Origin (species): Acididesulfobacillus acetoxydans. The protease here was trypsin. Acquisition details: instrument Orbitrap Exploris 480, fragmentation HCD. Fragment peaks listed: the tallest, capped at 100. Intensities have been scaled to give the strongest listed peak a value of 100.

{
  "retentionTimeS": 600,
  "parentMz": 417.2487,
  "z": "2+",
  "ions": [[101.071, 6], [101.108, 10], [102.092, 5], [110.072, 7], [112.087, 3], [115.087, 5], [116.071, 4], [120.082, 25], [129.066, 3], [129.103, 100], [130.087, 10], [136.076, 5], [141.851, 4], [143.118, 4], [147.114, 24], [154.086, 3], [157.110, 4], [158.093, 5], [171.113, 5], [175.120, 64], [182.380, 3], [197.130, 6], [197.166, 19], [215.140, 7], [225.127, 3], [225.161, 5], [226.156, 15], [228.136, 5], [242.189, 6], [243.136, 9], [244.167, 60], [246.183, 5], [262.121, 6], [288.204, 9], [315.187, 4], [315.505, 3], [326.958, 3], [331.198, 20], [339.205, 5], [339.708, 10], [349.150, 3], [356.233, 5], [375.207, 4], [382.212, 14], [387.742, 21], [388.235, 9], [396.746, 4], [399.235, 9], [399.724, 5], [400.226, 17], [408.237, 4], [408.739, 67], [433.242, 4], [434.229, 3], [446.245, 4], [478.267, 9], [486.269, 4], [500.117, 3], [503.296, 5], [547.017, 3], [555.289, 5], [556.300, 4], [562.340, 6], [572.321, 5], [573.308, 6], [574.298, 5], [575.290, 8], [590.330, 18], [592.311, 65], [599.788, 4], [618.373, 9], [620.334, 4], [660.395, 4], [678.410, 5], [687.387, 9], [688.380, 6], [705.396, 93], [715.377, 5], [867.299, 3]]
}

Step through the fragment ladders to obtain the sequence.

The precursor's neutral mass is 832.483 Da, given m/z 417.2487 and charge 2+.

y series, C-terminal end first, starting from the mass of water plus a proton (19.018):
y1 147.114: +128.096 = K
y2 244.167: +97.053 = P
y3 331.198: +87.031 = S
y4 478.267: +147.069 = F
y5 592.311: +114.044 = N
y6 705.396: +113.085 = L/I
From the last y ion up to MH+: 128.09 = K

b ladder, starting at 1.007 for a proton, read from the N-terminus:
b2 242.189: +241.182 = maybe K + L/I; order not shown
b3 356.233: +114.044 = N
b4 503.296: +147.063 = F
b5 590.330: +87.034 = S
b6 687.387: +97.057 = P
From the last b ion to the whole peptide (MH+, less water): 128.09 = K

Result: KLNFSPK, 832.481 Da (calculated). The mass differences alone cannot distinguish L from I.

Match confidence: 99%
Fragment annotation: 101.108 a(1) | 120.082 immonium F | 129.103 y(1)-H2O | 130.087 y(1)-NH3 | 147.114 y(1) | 225.161 b(2)-NH3 | 226.156 y(2)-H2O | 228.136 internal LN | 242.189 b(2) | 244.167 y(2) | 262.121 internal NF | 331.198 y(3) | 339.205 b(3)-NH3 | 349.150 internal NFS | 356.233 b(3) | 375.207 internal LNF | 408.237 p-H2O(2+) | 408.739 p-NH3(2+) | 478.267 y(4) | 486.269 b(4)-NH3 | 503.296 b(4) | 562.340 a(5) | 572.321 b(5)-H2O | 573.308 b(5)-NH3 | 574.298 y(5)-H2O | 575.290 y(5)-NH3 | 590.330 b(5) | 592.311 y(5) | 687.387 b(6) | 705.396 y(6)